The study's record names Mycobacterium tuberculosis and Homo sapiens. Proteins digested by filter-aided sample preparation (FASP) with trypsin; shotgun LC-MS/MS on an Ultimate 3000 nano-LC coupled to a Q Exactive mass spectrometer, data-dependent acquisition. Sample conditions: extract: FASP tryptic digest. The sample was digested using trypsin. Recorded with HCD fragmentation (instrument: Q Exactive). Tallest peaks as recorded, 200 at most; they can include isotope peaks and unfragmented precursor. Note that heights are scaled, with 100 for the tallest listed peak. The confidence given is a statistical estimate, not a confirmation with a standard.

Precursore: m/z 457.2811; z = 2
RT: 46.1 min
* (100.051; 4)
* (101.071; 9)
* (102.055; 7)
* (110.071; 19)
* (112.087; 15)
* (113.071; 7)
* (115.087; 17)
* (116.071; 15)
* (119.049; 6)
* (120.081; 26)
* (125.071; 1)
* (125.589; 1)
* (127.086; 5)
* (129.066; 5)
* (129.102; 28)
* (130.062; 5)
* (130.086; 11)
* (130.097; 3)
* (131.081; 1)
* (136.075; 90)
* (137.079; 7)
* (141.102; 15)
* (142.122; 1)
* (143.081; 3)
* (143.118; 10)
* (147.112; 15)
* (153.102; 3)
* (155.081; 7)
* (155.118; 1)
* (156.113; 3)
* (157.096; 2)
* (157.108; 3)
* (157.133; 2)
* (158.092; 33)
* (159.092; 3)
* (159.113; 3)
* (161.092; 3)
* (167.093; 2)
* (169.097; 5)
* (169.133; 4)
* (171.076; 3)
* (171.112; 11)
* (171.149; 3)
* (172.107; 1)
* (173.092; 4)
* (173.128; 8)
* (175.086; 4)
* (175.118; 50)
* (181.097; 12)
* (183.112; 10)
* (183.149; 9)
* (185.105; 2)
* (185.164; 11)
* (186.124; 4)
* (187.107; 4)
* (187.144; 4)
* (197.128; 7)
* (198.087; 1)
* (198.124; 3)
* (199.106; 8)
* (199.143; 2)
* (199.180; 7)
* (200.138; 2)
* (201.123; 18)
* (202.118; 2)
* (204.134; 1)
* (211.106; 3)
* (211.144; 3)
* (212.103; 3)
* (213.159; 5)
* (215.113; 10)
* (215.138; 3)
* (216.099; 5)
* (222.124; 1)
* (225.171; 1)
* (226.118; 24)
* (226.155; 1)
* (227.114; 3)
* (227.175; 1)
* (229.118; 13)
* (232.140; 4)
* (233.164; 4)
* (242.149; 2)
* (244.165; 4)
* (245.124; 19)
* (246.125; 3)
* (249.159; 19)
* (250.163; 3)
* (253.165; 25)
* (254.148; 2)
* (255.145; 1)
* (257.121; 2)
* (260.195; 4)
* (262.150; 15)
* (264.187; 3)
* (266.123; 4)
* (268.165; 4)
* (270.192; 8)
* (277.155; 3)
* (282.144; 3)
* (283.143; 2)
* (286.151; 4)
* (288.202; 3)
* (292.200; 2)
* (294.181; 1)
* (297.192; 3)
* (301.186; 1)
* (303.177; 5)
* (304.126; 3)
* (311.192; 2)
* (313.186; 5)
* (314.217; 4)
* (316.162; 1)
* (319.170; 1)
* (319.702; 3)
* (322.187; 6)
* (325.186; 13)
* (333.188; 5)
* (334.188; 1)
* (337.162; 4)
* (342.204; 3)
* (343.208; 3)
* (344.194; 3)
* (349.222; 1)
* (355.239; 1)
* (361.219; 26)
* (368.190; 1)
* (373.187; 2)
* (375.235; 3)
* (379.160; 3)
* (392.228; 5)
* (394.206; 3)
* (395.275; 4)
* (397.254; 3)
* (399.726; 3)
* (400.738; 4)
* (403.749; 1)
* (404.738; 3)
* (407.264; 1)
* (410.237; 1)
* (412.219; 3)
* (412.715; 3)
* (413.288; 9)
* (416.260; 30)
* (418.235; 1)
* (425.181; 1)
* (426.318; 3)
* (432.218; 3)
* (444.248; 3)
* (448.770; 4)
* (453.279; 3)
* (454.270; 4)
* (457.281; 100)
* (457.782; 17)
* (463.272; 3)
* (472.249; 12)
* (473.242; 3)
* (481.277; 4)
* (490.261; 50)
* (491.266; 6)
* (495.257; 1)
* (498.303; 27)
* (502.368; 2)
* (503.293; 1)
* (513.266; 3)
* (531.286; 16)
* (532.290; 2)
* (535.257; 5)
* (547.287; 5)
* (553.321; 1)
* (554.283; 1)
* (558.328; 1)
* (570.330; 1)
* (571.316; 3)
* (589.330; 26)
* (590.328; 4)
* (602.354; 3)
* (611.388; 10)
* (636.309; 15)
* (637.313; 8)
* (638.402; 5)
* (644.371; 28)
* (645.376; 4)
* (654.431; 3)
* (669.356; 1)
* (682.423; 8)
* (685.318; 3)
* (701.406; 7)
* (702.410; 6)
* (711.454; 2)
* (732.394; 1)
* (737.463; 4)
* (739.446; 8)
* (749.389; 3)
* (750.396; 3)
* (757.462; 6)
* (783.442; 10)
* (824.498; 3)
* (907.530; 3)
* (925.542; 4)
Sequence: LRLDLAGR, almost certain
Modifications: none
Intensity explained: 32%
Bonds covered: 7 of 7
Order taken from the database: none
Annotation: 457.281 = parent++ | 175.118 = y(1) | 158.092 = y(1)-NH3 | 416.260 = y(4) | 644.371 = y(6) | 498.303 = b(4) | 361.219 = b(7)-H2O++ | 253.165 = b(2)-NH3 | 457.782 = parent++ M+1 | 531.286 = y(5) | 112.087 = imm(R-NH3) | 611.388 = b(5) | 215.113 = y(2)-NH3 | 783.442 = y(7)-NH3 | 682.423 = b(6) | 270.192 = b(2) | 739.446 = b(7) | 392.228 = y(7)-NH3++ | 303.177 = y(3) | 481.277 = b(4)-NH3 | 232.140 = y(2) | 286.151 = y(3)-NH3 | 400.738 = y(7)++ | 645.376 = y(6) M+1 | 448.770 = parent-NH3++ | 297.192 = b(5)-H2O++ | 342.204 = internal LDL | 157.108 = y(1)-H2O | 654.431 = a(6) | 242.149 = internal LAG | 532.290 = y(5) M+1 | 711.454 = a(7)